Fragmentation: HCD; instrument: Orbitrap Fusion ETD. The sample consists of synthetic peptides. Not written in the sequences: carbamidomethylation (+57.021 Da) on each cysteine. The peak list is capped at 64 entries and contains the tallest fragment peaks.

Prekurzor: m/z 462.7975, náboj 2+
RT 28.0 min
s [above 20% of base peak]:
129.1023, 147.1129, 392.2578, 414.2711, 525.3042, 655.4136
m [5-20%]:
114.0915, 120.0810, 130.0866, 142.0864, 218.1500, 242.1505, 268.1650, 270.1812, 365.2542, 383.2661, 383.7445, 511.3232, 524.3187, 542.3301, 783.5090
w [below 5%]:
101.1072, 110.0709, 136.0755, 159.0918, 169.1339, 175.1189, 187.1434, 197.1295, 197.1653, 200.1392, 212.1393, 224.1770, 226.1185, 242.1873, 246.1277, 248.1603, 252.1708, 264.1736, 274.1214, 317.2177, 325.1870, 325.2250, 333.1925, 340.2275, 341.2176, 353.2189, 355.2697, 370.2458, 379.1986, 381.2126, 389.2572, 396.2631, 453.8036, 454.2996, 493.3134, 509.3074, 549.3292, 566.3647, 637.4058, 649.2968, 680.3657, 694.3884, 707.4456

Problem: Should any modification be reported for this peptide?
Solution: Yes. Modification(s): acetylation on the N-terminus.

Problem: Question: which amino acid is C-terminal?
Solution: K, that is, lysine.

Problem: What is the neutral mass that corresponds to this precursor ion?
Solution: 923.580 Da [(m/z − 1.00728) × 2].

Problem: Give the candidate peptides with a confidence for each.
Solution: [Acetyl]-VKIQPVAK, probable

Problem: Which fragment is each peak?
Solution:
y1-H2O 129.1023
y7^2 392.2578
y4 414.2711
y6 655.4136
y1 147.1129
y5-NH3 525.3042
y2 218.1500
y7-NH3^2 383.7445
y7 783.5090
a1 114.0915
y5 542.3301
b4 511.3232
y1-NH3 130.0866
b3 383.2661
b1 142.0864
b3-H2O 365.2542
internal PVA 268.1650
internal IQ 242.1505
b2 270.1812
internal QP 226.1185
y2-H2O 200.1392
internal PV-CO 169.1339
internal KIQ 370.2458
internal PV 197.1295
y3 317.2177
internal QPV 325.1870
b6 707.4456
b4-H2O 493.3134
b2-H2O 252.1708
y4-H2O 396.2631
K immonium 101.1072
a3 355.2697
a2 242.1873

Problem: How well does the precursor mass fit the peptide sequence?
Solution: Calculated m/z 462.7975 implies an error of 0.0 ppm.